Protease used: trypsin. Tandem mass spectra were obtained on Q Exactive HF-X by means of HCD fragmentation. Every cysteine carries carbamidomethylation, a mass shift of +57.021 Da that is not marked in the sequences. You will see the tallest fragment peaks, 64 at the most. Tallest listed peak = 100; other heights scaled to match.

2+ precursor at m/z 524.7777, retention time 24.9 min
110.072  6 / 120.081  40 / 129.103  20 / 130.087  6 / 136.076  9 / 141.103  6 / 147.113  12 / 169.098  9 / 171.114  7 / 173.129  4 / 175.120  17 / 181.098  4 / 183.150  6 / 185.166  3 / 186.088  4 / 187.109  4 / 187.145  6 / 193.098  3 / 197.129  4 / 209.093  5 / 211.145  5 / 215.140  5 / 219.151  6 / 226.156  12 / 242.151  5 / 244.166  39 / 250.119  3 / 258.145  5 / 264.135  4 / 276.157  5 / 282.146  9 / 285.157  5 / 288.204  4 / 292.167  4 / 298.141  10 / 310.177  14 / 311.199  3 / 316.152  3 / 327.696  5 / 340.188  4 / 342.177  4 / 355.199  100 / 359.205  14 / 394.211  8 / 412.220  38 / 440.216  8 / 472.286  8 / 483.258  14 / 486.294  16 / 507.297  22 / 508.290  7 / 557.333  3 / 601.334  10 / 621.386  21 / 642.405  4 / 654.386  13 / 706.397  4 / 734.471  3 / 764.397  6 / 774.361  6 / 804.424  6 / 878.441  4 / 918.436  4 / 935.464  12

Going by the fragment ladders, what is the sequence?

Precursor (2+) at m/z 524.7777: neutral mass 1047.541 Da.

Reading from the C-terminal end, the y series starts at water plus a proton (19.018):
y1 175.120: +156.102 = R
y3 359.205: +184.085 = tentatively P + S, order unknown
y4 472.286: +113.081 = L/I
y5 601.334: +129.048 = E
y6 764.397: +163.063 = Y
y7 878.441: +114.044 = N
y8 935.464: +57.023 = G
Gap between the last y ion and the whole peptide (MH+): 113.08 = L/I

b series from the N-terminal end, starting value H+ (1.007):
b2 171.114: +170.107 = tentatively A + V, or G + L/I, order unknown
b3 285.157: +114.043 = N

The steps fix LGNYEL<gap 184.085>R, where a mass stands for residues that they leave open. Leu and Ile weigh the same, so both are written L.

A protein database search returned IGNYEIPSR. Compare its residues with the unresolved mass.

Gap 184.085 -> PS (184.085)
Peptide mass: 1047.535 Da (calculated).

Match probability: 99%
Annotated peaks:
mz,ion
175.120,y1
359.205,y3
935.464,y8
601.334,y5
136.076,Imm-Y
472.286,y4
171.114,b2
764.397,y6
285.157,b3
918.436,y8-17
292.167,y5-18^2
342.177,y3-17
878.441,y7